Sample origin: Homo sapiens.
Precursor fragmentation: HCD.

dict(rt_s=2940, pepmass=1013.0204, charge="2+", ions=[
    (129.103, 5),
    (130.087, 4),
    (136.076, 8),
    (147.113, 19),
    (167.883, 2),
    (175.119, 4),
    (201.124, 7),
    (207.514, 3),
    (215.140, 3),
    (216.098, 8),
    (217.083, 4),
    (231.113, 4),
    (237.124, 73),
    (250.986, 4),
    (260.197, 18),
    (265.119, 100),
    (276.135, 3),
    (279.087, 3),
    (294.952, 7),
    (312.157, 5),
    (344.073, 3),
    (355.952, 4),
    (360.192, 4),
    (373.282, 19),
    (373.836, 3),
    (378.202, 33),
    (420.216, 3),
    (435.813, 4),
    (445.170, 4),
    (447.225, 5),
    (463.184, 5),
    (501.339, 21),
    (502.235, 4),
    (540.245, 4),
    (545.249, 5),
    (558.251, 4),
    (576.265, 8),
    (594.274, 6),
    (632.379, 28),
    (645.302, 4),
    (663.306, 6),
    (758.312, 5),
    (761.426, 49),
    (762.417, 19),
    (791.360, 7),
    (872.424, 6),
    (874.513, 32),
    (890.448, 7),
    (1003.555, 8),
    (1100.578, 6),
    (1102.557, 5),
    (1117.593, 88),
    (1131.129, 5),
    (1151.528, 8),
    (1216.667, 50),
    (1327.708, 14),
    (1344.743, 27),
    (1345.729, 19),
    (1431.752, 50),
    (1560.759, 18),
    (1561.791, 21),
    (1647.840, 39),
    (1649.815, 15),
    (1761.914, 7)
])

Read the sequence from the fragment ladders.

Neutral precursor mass: 2024.026 Da, from m/z 1013.0204 at charge 2+.

Reading the y ions from the C-terminus, with water plus a proton (19.018) as the start:
y1 147.113: +128.095 = K
y2 260.197: +113.084 = L/I
y3 373.282: +113.085 = L/I
y4 501.339: +128.057 = Q
y5 632.379: +131.040 = M
y6 761.426: +129.047 = E
y7 874.513: +113.087 = L/I
y8 1003.555: +129.042 = E
y9 1117.593: +114.038 = N
y10 1216.667: +99.074 = V
y11 1344.743: +128.076 = Q
y? 1647.840: +303.097 = a gap (residues unknown)
What is left from the last y ion to MH+: 377.19 = a gap (residues unknown)

b series (read from the N-terminus; start 1.007, a proton):
b2 265.119: +264.112 = maybe T + Y; order not shown
b3 378.202: +113.083 = L/I
b5 594.274: +216.072 = maybe D + T, or E + S; order not shown
b? 1151.528: +557.254 = a gap (residues unknown)

Across the two ladders, b 594.274 to the complement of y 1344.743: 87.02 = S

These singly charged ions give only part of the sequence: {264.112}L{216.072}SQVNELEMQLLK. L stands for leucine or isoleucine, which have the same mass.

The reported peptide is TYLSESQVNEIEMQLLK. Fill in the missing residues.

264.112 Da is TY, whose residues add up to 264.111.
216.072 Da is SE, whose residues add up to 216.075.
The whole peptide comes to 2024.014 Da, against 2024.026 measured.

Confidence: 99%
Peak identities: y1-H2O at 129.10; y1-NH3 at 130.09; immonium Y at 136.08; y1 at 147.11; internal-LS at 201.12; internal-SQ at 216.10; internal-SE at 217.08; a2 at 237.12; y2 at 260.20; b2 at 265.12; b3-H2O at 360.19; y3 at 373.28; b3 at 378.20; b4-H2O at 447.23; y4 at 501.34; internal-IEMQ at 502.24; b5-H2O at 576.27; b5 at 594.27; y5 at 632.38; b6-H2O at 663.31; y6 at 761.43; b7-H2O at 791.36; y7 at 874.51; y8 at 1003.56; y9-NH3 at 1100.58; y9 at 1117.59; b10 at 1151.53; y10 at 1216.67; y11-NH3 at 1327.71; y11 at 1344.74; y12 at 1431.75; y14 at 1647.84